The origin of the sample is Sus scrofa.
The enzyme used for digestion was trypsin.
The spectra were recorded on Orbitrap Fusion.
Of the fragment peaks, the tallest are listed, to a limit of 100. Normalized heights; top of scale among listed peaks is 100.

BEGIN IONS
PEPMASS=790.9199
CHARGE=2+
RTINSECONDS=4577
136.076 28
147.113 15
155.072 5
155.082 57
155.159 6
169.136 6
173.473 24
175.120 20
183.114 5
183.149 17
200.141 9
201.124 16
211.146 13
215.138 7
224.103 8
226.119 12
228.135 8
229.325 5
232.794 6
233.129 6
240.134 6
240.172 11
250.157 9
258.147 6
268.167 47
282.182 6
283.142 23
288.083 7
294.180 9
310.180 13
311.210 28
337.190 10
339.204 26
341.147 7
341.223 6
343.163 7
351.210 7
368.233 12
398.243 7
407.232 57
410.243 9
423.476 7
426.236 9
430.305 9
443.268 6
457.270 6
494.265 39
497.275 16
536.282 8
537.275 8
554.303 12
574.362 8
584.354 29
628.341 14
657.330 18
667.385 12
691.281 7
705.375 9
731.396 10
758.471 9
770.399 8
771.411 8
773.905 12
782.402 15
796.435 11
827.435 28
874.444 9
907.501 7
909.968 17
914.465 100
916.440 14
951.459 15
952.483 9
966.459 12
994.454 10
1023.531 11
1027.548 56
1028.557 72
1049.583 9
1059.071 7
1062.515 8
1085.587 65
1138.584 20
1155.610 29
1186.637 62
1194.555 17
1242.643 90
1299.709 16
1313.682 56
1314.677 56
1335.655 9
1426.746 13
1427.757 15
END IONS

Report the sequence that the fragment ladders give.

Since the precursor at m/z 790.9199 has charge 2+, its neutral mass is 1579.825 Da.

The y series is read from the C-terminus and starts from water plus a proton (19.018):
y1 147.113: +128.095 = K
y2 310.180: +163.067 = Y
y3 407.232: +97.052 = P
y4 494.265: +87.033 = S
y5 657.330: +163.065 = Y
y6 770.399: +113.069 = L/I
y7 827.435: +57.036 = G
y8 914.465: +87.030 = S
y9 1027.548: +113.083 = L/I
y10 1155.610: +128.062 = Q
y11 1242.643: +87.033 = S
y12 1313.682: +71.039 = A
From the last y ion up to MH+: 267.15 = an unread stretch

b series, N-terminal residue first, counted from a proton (1.007):
b2 155.082: +154.075 = possibly G + P (order not shown)
b3 268.167: +113.085 = L/I
b4 339.204: +71.037 = A
b5 426.236: +87.032 = S
b6 554.303: +128.067 = Q
b7 667.385: +113.082 = L/I

Sequence with mass gaps: [154.075 Da]LASQLSGLYSPYK. L stands for leucine or isoleucine, which have the same mass.

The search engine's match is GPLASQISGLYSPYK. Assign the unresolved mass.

GP accounts for the 154.075 gap (calc. 154.074).
Total: 1579.825 Da calculated, 1579.825 Da from the precursor.

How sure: secure, 99%
Ion assignments: 147.113 is y1+, 310.180 is y2+, 407.232 is y3+, 494.265 is y4+, 657.330 is y5+, 770.399 is y6+, 827.435 is y7+, 914.465 is y8+, 1027.548 is y9+, 1155.610 is y10+, 1242.643 is y11+, 1313.682 is y12+, 1426.746 is y13+, 155.082 is b2+, 268.167 is b3+, 339.204 is b4+, 426.236 is b5+, 554.303 is b6+, 667.385 is b7+, 1138.584 is y10-NH3+, 705.375 is y13-NH3++, 250.157 is b3-H2O+, 536.282 is b6-H2O+, 537.275 is b6-NH3+, 907.501 is b10-NH3+, 240.172 is a3+, 311.210 is a4+, 398.243 is a5+, 782.402 is parent-NH3++, 183.114 is internal IS-H2O, 183.149 is internal PL-CO, 201.124 is internal IS, 211.146 is internal PL, 240.134 is internal ISG-H2O, 258.147 is internal ISG, 282.182 is internal PLA, 497.275 is internal PLASQ, 136.076 is imm. Y, 1028.557 is y9+ isotope, 1314.677 is y12+ isotope, 1427.757 is y13+ isotope